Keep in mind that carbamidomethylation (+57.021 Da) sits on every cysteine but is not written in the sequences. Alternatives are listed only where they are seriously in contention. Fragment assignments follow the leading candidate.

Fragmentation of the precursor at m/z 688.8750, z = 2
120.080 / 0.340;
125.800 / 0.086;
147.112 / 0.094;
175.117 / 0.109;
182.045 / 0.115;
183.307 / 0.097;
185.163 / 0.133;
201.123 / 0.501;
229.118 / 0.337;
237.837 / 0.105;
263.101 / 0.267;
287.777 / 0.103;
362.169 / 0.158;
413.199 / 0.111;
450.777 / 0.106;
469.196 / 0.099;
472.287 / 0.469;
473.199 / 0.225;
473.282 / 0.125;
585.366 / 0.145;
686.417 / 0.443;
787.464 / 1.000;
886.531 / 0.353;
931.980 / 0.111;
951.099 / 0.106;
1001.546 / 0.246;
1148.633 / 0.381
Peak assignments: 120.080 immonium F, 175.117 y1, 201.123 a2, 229.118 b2, 263.101 internal FD, 362.169 internal VFD, 472.287 y4, 473.199 b4-H2O, 585.366 y5, 686.417 y6, 787.464 y7, 886.531 y8, 1001.546 y9, 1148.633 y10
Putative peptide: EVFDVTTLPSIR
Posterior probability: 0.99
Modified residues: none; Calculated monoisotopic mass: 1375.7347 Da; Mass error: +0.5 ppm; Intensity explained: 78%; Backbone bonds with an ion: 8 of 11; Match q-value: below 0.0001; Protein match: Serine/threonine-protein kinase mrck-1 (mrck-1, O01583); Residues: 1171-1182; Measured neutral mass: 1375.735 Da; Order not fixed by the main ion series: E1-V2, P9-I11

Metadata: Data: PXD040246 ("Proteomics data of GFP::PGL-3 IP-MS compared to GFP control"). The sample originates from Caenorhabditis elegans. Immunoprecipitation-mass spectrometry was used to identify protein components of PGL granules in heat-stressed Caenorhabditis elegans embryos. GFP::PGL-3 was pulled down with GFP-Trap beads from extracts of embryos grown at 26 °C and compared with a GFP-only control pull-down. The sample: material: embryos; treatment: heat stress (26 °C); extract: GFP-Trap immunoprecipitation. Proteolysis: trypsin. Setup: Orbitrap Exploris 480, HCD.